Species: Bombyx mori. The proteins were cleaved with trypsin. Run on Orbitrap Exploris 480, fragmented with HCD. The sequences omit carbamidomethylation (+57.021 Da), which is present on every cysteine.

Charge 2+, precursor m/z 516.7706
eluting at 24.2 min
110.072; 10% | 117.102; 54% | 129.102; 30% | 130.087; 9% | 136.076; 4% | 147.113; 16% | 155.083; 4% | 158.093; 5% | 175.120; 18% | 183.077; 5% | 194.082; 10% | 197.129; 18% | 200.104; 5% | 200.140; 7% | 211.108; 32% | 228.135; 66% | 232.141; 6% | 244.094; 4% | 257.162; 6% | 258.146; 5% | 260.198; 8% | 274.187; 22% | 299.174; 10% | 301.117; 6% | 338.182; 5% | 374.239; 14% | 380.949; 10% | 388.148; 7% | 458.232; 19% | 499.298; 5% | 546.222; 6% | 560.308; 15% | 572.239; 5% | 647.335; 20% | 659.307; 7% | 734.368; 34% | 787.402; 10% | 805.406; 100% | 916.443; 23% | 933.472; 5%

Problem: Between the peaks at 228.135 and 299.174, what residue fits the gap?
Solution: A difference of 71.039 is observed; it matches alanine (A), residue mass 71.037.

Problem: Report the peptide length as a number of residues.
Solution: Its length is 10 residues.

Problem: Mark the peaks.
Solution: 129.102 [y1-H2O], 130.087 [y1-NH3], 147.113 [y1], 200.104 [int(QA)], 200.140 [a2], 211.108 [b2-NH3], 228.135 [b2], 244.094 [int(EN)], 260.198 [y2], 299.174 [b3], 301.117 [int(GEN)], 374.239 [y3], 388.148 [int(SGEN)], 458.232 [y9-H2O^2], 560.308 [y5], 647.335 [y6], 659.307 [b7], 734.368 [y7], 787.402 [y8-H2O], 805.406 [y8], 916.443 [y9-NH3], 933.472 [y9]

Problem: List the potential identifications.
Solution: VQASSGENIK
Chance of being right: 99%

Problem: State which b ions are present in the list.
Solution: b2, b3 and b7.